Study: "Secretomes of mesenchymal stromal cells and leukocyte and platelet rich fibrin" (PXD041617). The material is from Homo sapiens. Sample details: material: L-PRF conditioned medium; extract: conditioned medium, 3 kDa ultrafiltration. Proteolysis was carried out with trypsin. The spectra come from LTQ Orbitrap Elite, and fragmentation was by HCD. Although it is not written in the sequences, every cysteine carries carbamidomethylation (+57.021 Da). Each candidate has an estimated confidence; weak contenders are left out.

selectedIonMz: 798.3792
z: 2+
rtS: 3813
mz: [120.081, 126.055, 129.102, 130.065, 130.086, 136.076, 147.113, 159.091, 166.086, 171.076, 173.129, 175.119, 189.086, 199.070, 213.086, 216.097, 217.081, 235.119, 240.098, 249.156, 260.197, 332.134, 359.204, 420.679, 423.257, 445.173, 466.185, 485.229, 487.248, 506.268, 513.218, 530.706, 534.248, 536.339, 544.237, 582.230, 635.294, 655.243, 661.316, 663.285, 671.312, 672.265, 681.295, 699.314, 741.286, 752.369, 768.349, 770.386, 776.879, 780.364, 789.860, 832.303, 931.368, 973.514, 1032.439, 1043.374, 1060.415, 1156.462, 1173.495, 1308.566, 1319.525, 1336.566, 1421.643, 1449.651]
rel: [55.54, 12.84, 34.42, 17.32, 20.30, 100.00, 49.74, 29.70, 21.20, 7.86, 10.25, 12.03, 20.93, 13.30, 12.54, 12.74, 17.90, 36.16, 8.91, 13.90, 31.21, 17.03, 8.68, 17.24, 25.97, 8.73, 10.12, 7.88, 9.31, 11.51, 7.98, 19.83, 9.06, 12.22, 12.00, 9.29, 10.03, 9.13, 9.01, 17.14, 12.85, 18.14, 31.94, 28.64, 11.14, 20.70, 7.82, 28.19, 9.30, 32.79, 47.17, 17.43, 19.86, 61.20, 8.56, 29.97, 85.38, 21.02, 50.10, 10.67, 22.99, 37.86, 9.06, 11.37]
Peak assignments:
| m/z | ion |
|---|---|
| 147.11 | y1 +K |
| 260.20 | y2 +I |
| 423.26 | y3 +Y |
| 536.34 | y4 +I |
| 672.27 | b5 |
| 832.30 | b6 +C |
| 931.37 | b7 +V |
| 466.19 | b7²⁺ |
| 1060.42 | b8 +E |
| 530.71 | b8²⁺ |
| 1173.50 | b9 +I |
| 1336.57 | b10 +Y |
| 1449.65 | b11 +I |
| 129.10 | y1-H2O |
| 130.09 | y1-NH3 |
| 655.24 | b5-NH3 |
| 1043.37 | b8-NH3 |
| 1156.46 | b9-NH3 |
| 1319.53 | b10-NH3 |
| 1308.57 | a10 |
| 1421.64 | a11 |
| 789.86 | p-NH3²⁺ |
| 136.08 | Imm-Y |
Proposed peptide: (+43.01)-RNNEDCVEIYIK, long shot, 25%